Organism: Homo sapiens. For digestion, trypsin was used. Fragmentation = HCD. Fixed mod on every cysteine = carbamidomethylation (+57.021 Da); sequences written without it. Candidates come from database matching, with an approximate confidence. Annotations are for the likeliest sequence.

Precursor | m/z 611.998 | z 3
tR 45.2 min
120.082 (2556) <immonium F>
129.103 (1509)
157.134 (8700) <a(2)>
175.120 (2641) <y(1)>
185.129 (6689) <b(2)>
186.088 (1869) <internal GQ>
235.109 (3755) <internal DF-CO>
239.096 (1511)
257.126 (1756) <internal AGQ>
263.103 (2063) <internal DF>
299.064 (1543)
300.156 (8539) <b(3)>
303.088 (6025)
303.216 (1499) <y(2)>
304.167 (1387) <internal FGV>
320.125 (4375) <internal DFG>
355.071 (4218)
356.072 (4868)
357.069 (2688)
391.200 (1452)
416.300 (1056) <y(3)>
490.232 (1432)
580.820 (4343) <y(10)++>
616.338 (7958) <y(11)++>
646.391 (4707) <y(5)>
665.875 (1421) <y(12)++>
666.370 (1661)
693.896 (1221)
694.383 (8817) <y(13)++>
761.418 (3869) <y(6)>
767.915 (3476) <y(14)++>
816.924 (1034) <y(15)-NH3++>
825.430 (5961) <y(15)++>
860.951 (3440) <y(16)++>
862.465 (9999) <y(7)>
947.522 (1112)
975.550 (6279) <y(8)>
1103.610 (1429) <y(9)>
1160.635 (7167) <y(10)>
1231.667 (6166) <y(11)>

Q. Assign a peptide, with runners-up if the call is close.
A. LADFGVAGQLTDTQ(+0.98)IKR
Match confidence: near certain, 99%

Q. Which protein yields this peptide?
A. Serine/threonine-protein kinase 24 (STK24, Q9Y6E0), residues 172 to 188 (shared; other genes: 2).

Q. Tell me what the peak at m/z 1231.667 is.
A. The m/z 1231.667 peak is y(11), meaning the last 11 residues (AGQLTDTQIKR), charge 1+.